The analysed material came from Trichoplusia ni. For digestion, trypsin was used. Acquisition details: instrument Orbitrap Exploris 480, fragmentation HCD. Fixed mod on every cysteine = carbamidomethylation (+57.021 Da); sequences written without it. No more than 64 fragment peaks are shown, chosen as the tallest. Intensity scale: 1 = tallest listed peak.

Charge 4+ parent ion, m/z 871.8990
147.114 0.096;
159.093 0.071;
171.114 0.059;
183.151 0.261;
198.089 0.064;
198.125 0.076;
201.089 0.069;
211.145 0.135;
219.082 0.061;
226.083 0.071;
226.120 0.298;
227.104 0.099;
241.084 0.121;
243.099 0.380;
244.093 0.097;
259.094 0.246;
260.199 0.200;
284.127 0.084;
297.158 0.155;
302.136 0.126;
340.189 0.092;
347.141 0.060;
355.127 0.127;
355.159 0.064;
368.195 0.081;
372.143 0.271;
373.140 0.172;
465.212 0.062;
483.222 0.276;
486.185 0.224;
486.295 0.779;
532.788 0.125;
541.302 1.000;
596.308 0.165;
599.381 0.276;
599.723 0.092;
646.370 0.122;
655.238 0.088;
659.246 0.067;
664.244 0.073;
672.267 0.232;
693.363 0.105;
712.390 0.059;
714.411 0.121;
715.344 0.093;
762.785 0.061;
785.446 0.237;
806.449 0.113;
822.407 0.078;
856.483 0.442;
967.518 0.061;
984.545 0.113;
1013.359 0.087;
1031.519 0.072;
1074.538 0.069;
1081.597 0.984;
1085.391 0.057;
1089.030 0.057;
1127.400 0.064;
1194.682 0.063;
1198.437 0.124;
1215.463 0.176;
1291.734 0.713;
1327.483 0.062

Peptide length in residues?
32 residues.

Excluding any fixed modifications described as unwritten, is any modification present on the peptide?
Yes, it carries acetylation on the N-terminus.

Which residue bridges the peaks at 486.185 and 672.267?
The residue mass of tryptophan (W) is 186.079, which matches the gap of 186.082.

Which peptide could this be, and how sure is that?
  [Acetyl]-AEENWNDENAEAGSMAVDSMPLPQAADIPEIK, 90%

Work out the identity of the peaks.
147.114 [y1], 260.199 [y2], 486.295 [y4], 599.381 [y5], 714.411 [y6], 785.446 [y7], 856.483 [y8], 984.545 [y9], 1081.597 [y10], 541.302 [y10++], 1194.682 [y11], 1291.734 [y12], 646.370 [y12++], 243.099 [b2], 372.143 [b3], 486.185 [b4], 672.267 [b5], 1215.463 [b10], 967.518 [y9-NH3], 532.788 [y10-NH3++], 655.238 [b5-NH3], 1013.359 [b8-NH3], 1127.400 [b9-NH3], 1198.437 [b10-NH3], 1327.483 [b11-NH3], 171.114 [internal AV], 183.151 [internal PL-CO], 198.125 [internal PQ-CO], 201.089 [internal AE], 211.145 [internal PL], 219.082 [internal SM], 226.083 [internal EN-H2O], 226.120 [internal PQ], 227.104 [internal PE], 241.084 [internal EE-H2O], 244.093 [internal EN], 259.094 [internal EE], 284.127 [internal VDS-H2O], 297.158 [internal PQA], 302.136 [internal VDS], 340.189 [internal IPE], 347.141 [internal AGSM], 355.127 [internal EEN-H2O], 368.195 [internal PQAA], 373.140 [internal EEN], 483.222 [internal PQAAD], 596.308 [internal PQAADI], 159.093 [imm. W]

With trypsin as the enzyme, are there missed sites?
None were missed.

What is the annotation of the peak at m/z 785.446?
The peak at m/z 785.446 is assigned to y7, which represents the last 7 residues (ADIPEIK), charge 1+.

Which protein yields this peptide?
Ribosomal protein S5 (LOC113492600, Q4VM05), residues 2 to 33.